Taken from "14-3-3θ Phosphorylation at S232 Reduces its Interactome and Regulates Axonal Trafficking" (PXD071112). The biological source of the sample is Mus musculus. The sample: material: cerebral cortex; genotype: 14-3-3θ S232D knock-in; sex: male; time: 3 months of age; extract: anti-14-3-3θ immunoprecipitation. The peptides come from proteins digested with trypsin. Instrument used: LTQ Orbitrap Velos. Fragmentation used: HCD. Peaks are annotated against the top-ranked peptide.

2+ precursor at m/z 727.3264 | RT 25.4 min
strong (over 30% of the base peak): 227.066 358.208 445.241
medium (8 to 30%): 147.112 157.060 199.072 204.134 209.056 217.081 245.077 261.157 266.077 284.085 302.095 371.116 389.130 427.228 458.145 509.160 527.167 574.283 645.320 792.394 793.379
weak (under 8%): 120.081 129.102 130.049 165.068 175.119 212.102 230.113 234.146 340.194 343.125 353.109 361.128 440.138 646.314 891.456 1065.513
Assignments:
ion	m/z
imm(F)	120.08
y(1)-H2O	129.10
a(1)	130.05
y(1)	147.11
y(2)	204.13
int(PGG)	212.10
a(2)	217.08
b(2)-H2O	227.07
b(2)	245.08
y(3)	261.16
b(3)-H2O	284.09
b(3)	302.10
y(4)	358.21
b(4)-H2O	371.12
b(4)	389.13
y(5)-H2O	427.23
y(5)	445.24
y(6)	574.28
y(7)	645.32
y(8)	792.39
y(9)	891.46
y(11)	1065.51
Best hit: (ac)-DSGSSSVFAESPGGK 0.85
Modifications: acetylation on the N-terminus
Molecular formula: C60H92N16O26
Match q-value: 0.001
Protein match: SRC kinase signaling inhibitor 1 (Srcin1, Q9QWI6)
Protein positions: 578-592
Organism: Mus musculus
Observed mass: 1452.638 Da